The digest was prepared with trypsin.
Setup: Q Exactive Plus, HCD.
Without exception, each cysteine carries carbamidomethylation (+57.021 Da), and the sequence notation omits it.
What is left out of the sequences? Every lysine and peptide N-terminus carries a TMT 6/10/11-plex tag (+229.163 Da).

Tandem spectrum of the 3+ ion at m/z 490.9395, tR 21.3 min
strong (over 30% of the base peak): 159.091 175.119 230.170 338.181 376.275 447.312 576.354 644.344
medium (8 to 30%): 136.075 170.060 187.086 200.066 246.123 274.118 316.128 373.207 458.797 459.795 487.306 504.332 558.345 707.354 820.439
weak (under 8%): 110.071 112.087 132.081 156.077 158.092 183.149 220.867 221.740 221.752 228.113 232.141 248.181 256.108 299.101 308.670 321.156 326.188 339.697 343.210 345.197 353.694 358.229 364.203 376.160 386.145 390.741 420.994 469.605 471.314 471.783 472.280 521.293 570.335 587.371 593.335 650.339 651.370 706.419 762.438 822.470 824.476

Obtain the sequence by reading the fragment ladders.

The precursor m/z of 490.9395 at charge 3+ translates to a neutral mass of 1469.797 Da.

From a start of water plus a proton (19.018), the y ions read from the C-terminal end:
y1 376.275: +357.257 = K(+229.16)
y2 504.332: +128.057 = Q
y3 651.370: +147.038 = M(+15.99)
The gap from the last y ion to the whole peptide (MH+) is 819.43, which corresponds to a gap that this step does not resolve

b ladder, read from the N-terminal end, beginning with a proton (1.007):
b1 358.229: +357.222 = Q with the terminal +229.16
b2 521.293: +163.064 = Y
b3 650.339: +129.046 = E
b4 707.354: +57.015 = G
b5 820.439: +113.085 = L/I
From the end of the b ladder to the whole peptide (MH+, less water): 632.35 = a gap that this step does not resolve

Peptide matched to the spectrum: QYEGLM[Oxidation]QK, computed mass 1469.795 Da. Caveat: nothing in these steps tells L from I.

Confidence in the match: 0.99
Peak annotations: 136.075 -> Y immonium, 230.170 -> whole tag, 326.188 -> y3++, 358.229 -> b1+, 376.275 -> y1+, 469.605 -> p-CH4SO+++, 487.306 -> y2-NH3+, 504.332 -> y2+, 521.293 -> b2+, 587.371 -> y3-CH4SO+, 650.339 -> b3+, 651.370 -> y3+, 707.354 -> b4+, 820.439 -> b5+